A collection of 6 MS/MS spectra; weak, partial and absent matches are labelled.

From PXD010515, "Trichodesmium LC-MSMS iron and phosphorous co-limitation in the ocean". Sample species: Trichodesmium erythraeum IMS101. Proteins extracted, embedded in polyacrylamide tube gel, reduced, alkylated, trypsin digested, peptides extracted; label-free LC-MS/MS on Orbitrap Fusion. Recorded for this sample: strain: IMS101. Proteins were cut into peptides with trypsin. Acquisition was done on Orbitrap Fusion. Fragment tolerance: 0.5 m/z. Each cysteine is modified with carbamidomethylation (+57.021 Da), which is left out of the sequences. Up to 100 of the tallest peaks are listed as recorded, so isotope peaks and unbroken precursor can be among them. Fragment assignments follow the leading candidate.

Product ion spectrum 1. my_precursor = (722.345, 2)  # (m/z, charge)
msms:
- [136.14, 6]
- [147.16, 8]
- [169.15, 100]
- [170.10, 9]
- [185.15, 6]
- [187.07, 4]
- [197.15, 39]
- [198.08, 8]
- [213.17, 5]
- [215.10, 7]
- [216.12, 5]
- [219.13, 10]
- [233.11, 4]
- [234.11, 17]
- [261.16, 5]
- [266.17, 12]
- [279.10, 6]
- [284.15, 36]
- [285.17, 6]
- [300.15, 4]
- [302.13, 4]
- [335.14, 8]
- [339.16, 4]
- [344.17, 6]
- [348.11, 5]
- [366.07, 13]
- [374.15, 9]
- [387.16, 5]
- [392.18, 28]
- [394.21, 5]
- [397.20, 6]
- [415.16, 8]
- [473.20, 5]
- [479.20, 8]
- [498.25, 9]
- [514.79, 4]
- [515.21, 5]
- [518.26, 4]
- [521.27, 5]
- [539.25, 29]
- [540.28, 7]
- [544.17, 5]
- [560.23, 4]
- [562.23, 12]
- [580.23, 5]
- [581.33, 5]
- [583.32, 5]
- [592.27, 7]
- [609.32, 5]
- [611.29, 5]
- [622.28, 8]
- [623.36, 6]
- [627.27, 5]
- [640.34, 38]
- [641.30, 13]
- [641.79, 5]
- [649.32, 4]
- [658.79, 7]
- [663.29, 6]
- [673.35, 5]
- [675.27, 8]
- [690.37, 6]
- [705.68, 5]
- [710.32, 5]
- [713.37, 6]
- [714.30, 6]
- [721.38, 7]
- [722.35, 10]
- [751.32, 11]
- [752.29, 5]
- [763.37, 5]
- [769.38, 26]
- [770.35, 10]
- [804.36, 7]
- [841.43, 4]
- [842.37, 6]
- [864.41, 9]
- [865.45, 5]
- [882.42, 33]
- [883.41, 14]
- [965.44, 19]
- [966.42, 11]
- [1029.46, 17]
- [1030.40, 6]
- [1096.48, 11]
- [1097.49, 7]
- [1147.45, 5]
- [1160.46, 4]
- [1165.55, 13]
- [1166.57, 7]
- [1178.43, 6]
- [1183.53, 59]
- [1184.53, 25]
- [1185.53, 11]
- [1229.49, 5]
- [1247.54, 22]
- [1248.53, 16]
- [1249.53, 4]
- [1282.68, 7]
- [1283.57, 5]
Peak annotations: 147.16 y1 | 234.11 y2 | 335.14 y3 | 392.18 y4 | 539.25 y5 | 640.34 y6 | 769.38 y7 | 882.42 y8 | 1029.46 y9 | 515.21 y9++ | 1160.46 y10 | 1247.54 y11 | 197.15 b2 | 284.15 b3 | 415.16 b4 | 562.23 b5 | 675.27 b6 | 804.36 b7 | 374.15 y4-H2O | 521.27 y5-H2O | 622.28 y6-H2O | 751.32 y7-H2O | 864.41 y8-H2O | 1229.49 y11-H2O | 266.17 b3-H2O | 397.20 b4-H2O | 544.17 b5-H2O | 169.15 a2 | 387.16 a4 | 540.28 y5 13C | 641.30 y6 13C | 770.35 y7 13C | 883.41 y8 13C | 1030.40 y9 13C | 1248.53 y11 13C
Candidate: PVSMM(ox)IETFGTSK
Assignment confidence: near certain
Calculated monoisotopic mass: 1442.6785 Da; Share of listed intensity explained: 55%; Species: Trichodesmium erythraeum; Observed mass: 1442.675 Da

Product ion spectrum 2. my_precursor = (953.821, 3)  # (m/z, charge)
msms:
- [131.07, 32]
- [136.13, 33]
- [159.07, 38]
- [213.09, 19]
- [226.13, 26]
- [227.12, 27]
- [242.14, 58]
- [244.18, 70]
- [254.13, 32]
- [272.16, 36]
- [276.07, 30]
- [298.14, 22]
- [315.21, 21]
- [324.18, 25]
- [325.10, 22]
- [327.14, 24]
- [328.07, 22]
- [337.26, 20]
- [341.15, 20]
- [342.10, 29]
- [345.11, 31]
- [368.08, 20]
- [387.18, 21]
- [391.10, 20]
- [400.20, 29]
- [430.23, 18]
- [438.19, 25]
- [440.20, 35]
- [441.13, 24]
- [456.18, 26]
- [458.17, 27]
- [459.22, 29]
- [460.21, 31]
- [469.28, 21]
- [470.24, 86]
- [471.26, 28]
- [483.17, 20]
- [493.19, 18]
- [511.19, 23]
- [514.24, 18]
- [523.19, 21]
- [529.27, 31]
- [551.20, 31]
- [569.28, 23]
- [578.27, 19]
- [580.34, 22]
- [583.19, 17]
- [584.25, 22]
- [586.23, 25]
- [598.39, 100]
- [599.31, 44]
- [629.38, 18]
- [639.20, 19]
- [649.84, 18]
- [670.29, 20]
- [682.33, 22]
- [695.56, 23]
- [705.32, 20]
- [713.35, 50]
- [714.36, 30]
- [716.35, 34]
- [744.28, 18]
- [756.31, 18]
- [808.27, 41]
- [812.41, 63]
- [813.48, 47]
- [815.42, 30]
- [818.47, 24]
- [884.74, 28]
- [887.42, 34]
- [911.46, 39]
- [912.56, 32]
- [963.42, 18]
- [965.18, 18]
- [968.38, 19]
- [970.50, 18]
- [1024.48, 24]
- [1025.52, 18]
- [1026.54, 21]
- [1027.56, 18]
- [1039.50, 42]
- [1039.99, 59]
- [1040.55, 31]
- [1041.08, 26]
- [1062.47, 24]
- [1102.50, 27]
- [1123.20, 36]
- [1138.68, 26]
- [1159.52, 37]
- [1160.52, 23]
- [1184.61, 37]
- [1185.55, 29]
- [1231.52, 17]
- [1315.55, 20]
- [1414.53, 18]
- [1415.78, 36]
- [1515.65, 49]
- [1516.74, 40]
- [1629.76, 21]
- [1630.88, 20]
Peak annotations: 244.18 y2 | 470.24 y4 | 598.39 y5 | 713.35 y6 | 812.41 y7 | 911.46 y8 | 1184.61 y10 | 1515.65 y13 | 815.42 y14++ | 1102.50 y20++ | 159.07 b2 | 272.16 b3 | 400.20 b4 | 586.23 b6 | 744.28 b8 | 1231.52 b13 | 226.13 y2-H2O | 227.12 y2-NH3 | 580.34 y5-H2O | 254.13 b3-H2O | 569.28 b6-NH3 | 131.07 a2 | 1024.48 b20++ or y9 | 471.26 y4 13C | 599.31 y5 13C | 714.36 y6 13C | 1185.55 y10 13C | 1516.74 y13 13C
Candidate: SALQN(deam)AASIAGM(ox)VLTTECIVVDKPEPK
Assignment confidence: likely
Observed mass: 2858.441 Da

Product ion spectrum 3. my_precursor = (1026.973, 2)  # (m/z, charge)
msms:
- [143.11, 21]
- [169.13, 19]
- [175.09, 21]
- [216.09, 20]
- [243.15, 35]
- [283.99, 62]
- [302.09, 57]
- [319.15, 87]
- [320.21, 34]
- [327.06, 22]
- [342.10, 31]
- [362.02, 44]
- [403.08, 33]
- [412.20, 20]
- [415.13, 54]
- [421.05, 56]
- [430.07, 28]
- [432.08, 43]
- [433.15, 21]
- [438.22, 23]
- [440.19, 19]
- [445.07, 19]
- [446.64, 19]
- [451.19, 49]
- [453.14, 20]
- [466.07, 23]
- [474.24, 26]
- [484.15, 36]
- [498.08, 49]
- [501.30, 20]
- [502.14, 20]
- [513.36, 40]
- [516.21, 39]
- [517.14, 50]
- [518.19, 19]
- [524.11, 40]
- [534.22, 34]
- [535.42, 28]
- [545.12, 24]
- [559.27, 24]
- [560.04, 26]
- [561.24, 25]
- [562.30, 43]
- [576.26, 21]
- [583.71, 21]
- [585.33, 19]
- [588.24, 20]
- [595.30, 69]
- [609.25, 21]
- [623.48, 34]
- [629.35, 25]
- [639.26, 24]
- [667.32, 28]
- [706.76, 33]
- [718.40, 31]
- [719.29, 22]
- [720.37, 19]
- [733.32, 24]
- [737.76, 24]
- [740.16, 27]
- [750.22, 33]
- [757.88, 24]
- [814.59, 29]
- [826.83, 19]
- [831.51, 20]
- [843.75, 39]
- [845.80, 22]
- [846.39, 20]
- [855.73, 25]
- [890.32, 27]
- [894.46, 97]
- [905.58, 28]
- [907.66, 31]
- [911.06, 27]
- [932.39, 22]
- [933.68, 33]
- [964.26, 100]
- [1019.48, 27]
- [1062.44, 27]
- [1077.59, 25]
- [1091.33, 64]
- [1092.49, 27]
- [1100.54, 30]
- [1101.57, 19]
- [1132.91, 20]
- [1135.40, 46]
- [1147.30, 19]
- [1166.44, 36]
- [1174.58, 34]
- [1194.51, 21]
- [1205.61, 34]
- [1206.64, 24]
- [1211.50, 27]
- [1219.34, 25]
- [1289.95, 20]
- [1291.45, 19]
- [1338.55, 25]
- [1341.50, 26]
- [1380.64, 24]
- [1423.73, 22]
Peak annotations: 319.15 y3 | 595.30 y5 | 932.39 y8 | 1019.48 y9 | 1291.45 y12 | 302.09 b3 | 562.30 b5 | 169.13 b2-H2O | 283.99 b3-H2O | 534.22 a5
Candidate: EGDFILSSGQSSSYYIN(deam)GK
Assignment confidence: very likely
Calculated monoisotopic mass: 2051.9324 Da; Share of listed intensity explained: 14%; Species: Trichodesmium erythraeum; Observed mass: 2051.931 Da

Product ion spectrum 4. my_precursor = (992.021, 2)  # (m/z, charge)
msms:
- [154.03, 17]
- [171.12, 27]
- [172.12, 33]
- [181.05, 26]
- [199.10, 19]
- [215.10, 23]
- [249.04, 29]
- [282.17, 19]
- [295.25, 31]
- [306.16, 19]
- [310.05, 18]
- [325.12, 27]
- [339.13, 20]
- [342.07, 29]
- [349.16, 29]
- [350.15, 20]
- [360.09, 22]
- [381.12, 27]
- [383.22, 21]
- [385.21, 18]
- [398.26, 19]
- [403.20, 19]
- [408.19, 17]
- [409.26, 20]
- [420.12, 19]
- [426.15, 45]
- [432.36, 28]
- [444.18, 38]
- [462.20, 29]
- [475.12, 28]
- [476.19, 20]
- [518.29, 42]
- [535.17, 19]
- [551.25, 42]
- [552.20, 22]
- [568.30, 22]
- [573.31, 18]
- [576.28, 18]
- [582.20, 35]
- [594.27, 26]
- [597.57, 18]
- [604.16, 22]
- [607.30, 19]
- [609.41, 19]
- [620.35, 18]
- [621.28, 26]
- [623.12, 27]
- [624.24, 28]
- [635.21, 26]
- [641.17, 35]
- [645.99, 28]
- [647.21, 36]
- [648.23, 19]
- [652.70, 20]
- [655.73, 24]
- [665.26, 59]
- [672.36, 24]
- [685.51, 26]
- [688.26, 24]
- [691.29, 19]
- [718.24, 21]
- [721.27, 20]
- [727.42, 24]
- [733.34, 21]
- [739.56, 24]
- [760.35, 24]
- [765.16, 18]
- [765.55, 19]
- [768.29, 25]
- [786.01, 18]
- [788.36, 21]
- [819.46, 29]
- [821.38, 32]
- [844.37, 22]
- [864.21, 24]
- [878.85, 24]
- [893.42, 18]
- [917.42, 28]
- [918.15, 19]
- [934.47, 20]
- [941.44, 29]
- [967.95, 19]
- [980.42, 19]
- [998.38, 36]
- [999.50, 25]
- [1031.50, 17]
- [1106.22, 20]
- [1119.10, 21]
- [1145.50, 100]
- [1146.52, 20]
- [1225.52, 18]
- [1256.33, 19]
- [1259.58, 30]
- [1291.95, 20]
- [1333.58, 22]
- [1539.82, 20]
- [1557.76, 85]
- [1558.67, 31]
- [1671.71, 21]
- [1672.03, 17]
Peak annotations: 360.09 y3 | 518.29 y5 | 665.26 y6 | 941.44 y8 | 998.38 y9 | 1145.50 y10 | 573.31 y10++ | 1557.76 y14 | 1671.71 y15 | 199.10 b2 | 426.15 b4 | 624.24 b6 | 342.07 y3-H2O | 444.18 y4-NH3 | 647.21 y6-H2O | 760.35 y7-H2O | 980.42 y9-H2O | 181.05 b2-H2O | 408.19 b4-H2O | 607.30 b6-NH3 | 821.38 b8-NH3 | 171.12 a2 | 398.26 a4 | 999.50 y9 13C | 1146.52 y10 13C | 1558.67 y14 13C
Candidate: PTLNPTTIFGYLFGTQGR
Assignment confidence: near certain
Calculated monoisotopic mass: 1982.0262 Da; Share of listed intensity explained: 34%; Species: Trichodesmium erythraeum; Observed mass: 1982.027 Da

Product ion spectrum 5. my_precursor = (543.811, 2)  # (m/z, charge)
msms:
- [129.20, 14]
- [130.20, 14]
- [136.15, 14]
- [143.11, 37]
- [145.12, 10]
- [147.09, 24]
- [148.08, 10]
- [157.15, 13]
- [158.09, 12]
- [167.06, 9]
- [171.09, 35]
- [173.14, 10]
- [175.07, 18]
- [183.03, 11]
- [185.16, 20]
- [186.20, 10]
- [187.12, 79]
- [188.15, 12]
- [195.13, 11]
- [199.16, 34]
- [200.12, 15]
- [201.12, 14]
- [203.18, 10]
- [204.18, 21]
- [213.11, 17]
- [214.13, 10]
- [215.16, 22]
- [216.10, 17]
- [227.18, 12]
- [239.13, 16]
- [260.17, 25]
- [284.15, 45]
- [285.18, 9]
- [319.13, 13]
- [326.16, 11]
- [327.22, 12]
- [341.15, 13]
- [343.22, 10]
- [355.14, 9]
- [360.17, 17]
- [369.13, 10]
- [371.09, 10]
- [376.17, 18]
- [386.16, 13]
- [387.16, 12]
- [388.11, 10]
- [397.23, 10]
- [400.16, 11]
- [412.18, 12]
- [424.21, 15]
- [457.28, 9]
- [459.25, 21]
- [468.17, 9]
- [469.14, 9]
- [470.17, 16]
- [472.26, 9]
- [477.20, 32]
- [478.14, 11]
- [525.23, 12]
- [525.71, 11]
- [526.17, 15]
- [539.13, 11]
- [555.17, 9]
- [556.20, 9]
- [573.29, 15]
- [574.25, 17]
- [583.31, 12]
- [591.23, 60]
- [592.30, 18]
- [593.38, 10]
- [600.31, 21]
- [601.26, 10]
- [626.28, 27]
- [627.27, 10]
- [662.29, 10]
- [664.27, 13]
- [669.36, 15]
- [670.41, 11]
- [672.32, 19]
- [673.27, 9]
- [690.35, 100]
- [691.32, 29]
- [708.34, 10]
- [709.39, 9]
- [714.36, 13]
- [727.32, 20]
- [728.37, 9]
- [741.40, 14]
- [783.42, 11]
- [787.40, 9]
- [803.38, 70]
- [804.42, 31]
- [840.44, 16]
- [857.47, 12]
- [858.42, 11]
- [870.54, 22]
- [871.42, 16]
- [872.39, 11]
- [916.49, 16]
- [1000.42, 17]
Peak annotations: 147.09 y1 | 204.18 y2 | 319.13 y3 | 376.17 y4 | 477.20 y5 | 591.23 y6 | 690.35 y7 | 803.38 y8 | 916.49 y9 | 171.09 b2 | 284.15 b3 | 397.23 b4 | 187.12 y2-NH3 | 573.29 y6-H2O | 574.25 y6-NH3 | 672.32 y7-H2O | 143.11 a2 | 459.25 y5-H2O or y9++ | 478.14 y5 13C | 592.30 y6 13C | 691.32 y7 13C | 804.42 y8 13C
Candidate: GLIIVNTGN(deam)GK
Assignment confidence: near certain
Calculated monoisotopic mass: 1085.6081 Da; Share of listed intensity explained: 41%; Species: Trichodesmium erythraeum; Observed mass: 1085.607 Da

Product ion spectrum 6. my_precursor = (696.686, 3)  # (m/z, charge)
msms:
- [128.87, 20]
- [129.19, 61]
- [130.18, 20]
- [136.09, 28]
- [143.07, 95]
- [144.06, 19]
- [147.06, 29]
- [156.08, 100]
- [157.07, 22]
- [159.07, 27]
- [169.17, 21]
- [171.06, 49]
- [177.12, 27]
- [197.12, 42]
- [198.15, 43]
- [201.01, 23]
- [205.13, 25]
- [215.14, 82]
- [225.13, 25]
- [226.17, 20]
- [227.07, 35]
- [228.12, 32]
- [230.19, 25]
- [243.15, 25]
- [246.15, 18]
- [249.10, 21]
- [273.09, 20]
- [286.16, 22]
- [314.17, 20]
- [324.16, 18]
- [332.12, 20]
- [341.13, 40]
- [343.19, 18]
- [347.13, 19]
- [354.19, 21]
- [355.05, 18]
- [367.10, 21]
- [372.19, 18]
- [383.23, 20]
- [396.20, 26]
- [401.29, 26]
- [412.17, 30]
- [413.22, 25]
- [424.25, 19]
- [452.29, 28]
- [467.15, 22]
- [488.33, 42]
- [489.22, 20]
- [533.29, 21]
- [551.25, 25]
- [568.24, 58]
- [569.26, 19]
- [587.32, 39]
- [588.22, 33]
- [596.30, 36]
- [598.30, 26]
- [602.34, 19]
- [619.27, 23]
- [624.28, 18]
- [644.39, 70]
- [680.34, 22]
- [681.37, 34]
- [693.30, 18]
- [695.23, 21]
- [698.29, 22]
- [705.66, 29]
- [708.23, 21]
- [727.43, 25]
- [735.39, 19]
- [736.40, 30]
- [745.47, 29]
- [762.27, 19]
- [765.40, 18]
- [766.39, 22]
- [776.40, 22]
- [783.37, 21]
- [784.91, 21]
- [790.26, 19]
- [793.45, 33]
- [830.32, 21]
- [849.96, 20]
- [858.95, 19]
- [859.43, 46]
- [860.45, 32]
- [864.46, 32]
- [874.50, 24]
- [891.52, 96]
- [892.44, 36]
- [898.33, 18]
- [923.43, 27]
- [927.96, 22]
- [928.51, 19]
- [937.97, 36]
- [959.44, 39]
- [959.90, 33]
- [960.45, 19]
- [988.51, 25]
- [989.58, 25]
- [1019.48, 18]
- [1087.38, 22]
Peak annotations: 156.08 y1 | 227.07 y2 | 341.13 y3 | 412.17 y4 | 568.24 y6 | 681.37 y7 | 891.52 y9 | 735.39 y14++ | 959.44 y18++ | 171.06 b2 | 619.27 b6 | 324.16 y3-NH3 | 551.25 y6-NH3 | 776.40 y8-H2O | 143.07 a2 | 874.50 b17++ or y9-NH3 | 569.26 y6 13C | 892.44 y9 13C
Candidate: AVGFEDSDFTKPIIGVANAH
Assignment confidence: near certain
Calculated monoisotopic mass: 2087.0324 Da; Share of listed intensity explained: 26%; Species: Trichodesmium erythraeum; Observed mass: 2087.036 Da